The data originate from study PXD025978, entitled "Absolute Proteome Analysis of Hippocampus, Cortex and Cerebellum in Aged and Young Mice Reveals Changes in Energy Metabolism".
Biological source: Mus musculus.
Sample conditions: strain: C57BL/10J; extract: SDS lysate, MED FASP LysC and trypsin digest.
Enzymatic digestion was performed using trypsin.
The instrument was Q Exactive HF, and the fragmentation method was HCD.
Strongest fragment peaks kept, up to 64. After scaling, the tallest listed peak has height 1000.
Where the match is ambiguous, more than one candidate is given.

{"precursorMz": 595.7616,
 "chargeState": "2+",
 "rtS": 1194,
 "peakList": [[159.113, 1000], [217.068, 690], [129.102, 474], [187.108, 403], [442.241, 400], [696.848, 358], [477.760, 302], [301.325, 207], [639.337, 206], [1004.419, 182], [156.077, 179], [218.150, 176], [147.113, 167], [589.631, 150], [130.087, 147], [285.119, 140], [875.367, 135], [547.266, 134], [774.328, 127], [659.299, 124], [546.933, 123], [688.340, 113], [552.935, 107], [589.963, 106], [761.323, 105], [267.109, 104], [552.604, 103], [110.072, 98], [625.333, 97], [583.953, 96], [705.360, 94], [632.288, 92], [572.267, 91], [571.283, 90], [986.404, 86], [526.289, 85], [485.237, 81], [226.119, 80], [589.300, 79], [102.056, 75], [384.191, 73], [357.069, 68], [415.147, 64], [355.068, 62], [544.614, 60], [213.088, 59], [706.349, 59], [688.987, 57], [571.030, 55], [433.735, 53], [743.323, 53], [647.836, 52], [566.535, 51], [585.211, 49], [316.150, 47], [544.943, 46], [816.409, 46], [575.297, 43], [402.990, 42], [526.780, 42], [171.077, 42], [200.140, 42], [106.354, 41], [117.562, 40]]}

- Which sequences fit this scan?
  SVETDSSTVEH, probability 99%

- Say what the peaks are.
  y(1): 156.077
y(2): 285.119
y(3): 384.191
y(4): 485.237
y(5): 572.267
y(6): 659.299
y(7): 774.328
y(8): 875.367
y(9): 1004.419
b(2): 187.108
b(3): 316.150
y(2)-H2O: 267.109
y(9)-H2O: 986.404
a(2): 159.113
immonium E: 102.056
immonium H: 110.072

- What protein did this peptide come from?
  Cytoplasmic FMR1-interacting protein 2 (Cyfip2, Q5SQX6), residues 1227 to 1237.

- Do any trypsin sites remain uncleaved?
  None.